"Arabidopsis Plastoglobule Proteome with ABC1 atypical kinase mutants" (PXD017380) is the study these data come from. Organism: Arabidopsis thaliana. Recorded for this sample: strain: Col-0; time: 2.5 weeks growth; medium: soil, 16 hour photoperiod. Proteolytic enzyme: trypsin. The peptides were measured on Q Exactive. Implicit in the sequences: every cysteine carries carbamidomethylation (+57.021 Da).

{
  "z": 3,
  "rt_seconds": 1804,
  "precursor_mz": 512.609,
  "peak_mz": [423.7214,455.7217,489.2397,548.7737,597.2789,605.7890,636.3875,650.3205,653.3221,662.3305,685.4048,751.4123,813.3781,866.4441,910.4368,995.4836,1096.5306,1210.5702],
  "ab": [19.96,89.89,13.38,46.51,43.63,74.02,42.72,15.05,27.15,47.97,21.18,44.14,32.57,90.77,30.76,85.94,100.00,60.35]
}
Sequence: IVINTEDDSFVKR
P(correct): 0.99
Competing matches: none
Mods: none | Elemental formula: C67H110N18O23 | Calculated mass: 1534.7991 Da | Matched intensity: 76% | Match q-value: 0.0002 | Observed mass: 1534.805 Da
Peak identities: 636.3875 y5; 751.4123 y6 +D; 866.4441 y7 +D; 995.4836 y8 +E; 1096.5306 y9 +T; 548.7737 y9²⁺; 1210.5702 y10 +N; 605.7890 y10²⁺; 662.3305 y11²⁺ +I; 489.2397 y8-H2O²⁺; 597.2789 y10-NH3²⁺; 653.3221 y11-H2O²⁺